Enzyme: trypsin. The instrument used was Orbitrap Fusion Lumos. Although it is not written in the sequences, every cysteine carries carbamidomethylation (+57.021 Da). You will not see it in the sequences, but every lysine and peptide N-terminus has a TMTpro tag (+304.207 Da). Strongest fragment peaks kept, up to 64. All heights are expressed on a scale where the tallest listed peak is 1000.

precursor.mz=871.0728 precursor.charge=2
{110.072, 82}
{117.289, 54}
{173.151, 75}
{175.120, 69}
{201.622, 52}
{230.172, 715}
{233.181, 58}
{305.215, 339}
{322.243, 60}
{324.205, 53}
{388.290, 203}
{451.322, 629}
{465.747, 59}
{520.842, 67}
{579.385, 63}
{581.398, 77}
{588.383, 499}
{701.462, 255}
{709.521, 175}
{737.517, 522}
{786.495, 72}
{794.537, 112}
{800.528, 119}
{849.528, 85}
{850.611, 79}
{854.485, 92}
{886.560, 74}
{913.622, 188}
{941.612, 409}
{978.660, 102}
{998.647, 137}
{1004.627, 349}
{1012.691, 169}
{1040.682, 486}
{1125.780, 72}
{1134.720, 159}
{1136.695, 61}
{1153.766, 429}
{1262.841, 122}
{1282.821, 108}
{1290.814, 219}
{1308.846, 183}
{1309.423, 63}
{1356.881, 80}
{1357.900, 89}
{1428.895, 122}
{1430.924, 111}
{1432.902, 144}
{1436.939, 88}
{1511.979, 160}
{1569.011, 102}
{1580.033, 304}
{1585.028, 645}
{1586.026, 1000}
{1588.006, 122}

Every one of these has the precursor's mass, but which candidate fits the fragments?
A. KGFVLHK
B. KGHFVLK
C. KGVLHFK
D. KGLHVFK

Select A (KGFVLHK).

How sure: 0.99
Peaks accounted for: 110.072 is immonium H, 305.215 is cleaved tag, 451.322 is y1, 520.842 is b4++, 588.383 is y2, 701.462 is y3, 709.521 is a1, 737.517 is b1, 794.537 is b2, 800.528 is y4, 913.622 is a3, 941.612 is b3, 1004.627 is y6, 1040.682 is b4, 1153.766 is b5, 1290.814 is b6